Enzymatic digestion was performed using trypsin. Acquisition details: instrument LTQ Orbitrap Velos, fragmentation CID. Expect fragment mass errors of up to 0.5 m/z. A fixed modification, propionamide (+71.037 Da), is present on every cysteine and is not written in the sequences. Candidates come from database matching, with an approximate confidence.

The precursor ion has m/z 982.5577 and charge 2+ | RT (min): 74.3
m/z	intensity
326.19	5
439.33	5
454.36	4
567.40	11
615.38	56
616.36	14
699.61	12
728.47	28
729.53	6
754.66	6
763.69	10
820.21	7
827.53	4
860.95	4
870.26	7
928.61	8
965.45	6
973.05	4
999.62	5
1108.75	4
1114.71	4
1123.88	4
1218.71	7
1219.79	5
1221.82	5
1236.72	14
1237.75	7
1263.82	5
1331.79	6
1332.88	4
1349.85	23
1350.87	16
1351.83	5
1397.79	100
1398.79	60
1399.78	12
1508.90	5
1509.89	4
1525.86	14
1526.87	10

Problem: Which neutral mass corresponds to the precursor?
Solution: That works out to 1963.101 Da: (m/z − 1.00728) × 2.

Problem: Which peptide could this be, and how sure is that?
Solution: LIVIQPWDATVIPEIEK, probability 99%

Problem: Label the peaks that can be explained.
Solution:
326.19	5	b3
439.33	5	b4
454.36	4	unknown
567.40	11	b5
615.38	56	y5
616.36	14	y5 13C
699.61	12	y12^2
728.47	28	y6
729.53	6	y6 13C
754.66	6	unknown
763.69	10	y13^2
820.21	7	y14^2
827.53	4	y7
860.95	4	unknown
870.26	7	unknown
928.61	8	y8
965.45	6	b8
973.05	4	unknown
999.62	5	y9
1108.75	4	unknown
1114.71	4	y10
1123.88	4	unknown
1218.71	7	b11-18
1219.79	5	unknown
1221.82	5	unknown
1236.72	14	b11
1237.75	7	b11 13C
1263.82	5	unknown
1331.79	6	b12-18
1332.88	4	unknown
1349.85	23	b12
1350.87	16	b12 13C
1351.83	5	unknown
1397.79	100	y12
1398.79	60	y12 13C
1399.78	12	unknown
1508.90	5	y13-17
1509.89	4	y13-17 13C
1525.86	14	y13
1526.87	10	y13 13C

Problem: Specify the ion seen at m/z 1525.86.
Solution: The peak at m/z 1525.86 is the ion y13, which here means the last 13 residues (QPWDATVIPEIEK), charge 1+.

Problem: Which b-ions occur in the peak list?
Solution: b3, b4, b5, b8, b11 and b12.